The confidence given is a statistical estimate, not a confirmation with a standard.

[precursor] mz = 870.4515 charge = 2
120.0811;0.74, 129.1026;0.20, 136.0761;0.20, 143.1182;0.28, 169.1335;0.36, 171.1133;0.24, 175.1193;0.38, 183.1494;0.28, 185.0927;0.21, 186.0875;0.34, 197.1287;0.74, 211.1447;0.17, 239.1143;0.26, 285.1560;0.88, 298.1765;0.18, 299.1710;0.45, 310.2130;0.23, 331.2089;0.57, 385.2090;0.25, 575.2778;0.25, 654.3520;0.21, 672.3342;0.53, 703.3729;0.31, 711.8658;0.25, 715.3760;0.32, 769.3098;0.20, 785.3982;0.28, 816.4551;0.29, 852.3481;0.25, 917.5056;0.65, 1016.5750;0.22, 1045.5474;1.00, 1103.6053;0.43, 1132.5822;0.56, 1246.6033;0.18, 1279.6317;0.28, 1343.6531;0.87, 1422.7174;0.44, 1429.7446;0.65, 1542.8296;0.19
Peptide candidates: no peptide assigned
Some peaks fit a peptide that may have been co-isolated: VPLPSLSPTMQAGTIAR/2 at m/z 869.98, with y1 175.12, b2 197.13, b3 310.21, y10 1045.55, y11 1132.58, y14 1429.74, y15 1542.83

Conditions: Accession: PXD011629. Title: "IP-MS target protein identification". Protease: trypsin. Peptides were fragmented with HCD.